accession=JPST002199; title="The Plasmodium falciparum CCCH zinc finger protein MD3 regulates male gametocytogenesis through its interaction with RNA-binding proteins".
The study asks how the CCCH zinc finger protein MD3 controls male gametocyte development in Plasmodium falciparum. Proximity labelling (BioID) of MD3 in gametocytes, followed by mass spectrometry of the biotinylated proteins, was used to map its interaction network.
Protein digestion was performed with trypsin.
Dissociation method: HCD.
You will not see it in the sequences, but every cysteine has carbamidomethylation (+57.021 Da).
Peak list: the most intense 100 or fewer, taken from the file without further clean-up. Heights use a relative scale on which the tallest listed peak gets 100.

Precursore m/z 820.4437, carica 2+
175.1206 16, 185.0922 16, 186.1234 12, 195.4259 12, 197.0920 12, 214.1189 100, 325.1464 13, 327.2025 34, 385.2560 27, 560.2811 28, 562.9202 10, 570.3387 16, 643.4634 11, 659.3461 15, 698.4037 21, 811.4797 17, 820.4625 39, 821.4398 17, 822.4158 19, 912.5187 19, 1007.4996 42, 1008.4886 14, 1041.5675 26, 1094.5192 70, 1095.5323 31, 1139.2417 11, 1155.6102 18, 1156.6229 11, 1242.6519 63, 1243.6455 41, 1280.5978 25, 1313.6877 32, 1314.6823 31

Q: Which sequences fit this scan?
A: VNLASNETIQNAPIR (confidence 99%)

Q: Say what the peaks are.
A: y1 = 175.1206 | y3 = 385.2560 | y5 = 570.3387 | y6 = 698.4037 | y7 = 811.4797 | y8 = 912.5187 | y9 = 1041.5675 | y10 = 1155.6102 | y11 = 1242.6519 | y12 = 1313.6877 | b2 = 214.1189 | b3 = 327.2025 | b2-NH3 = 197.0920 | a2 = 186.1234 | y10 isotope = 1156.6229 | y11 isotope = 1243.6455 | y12 isotope = 1314.6823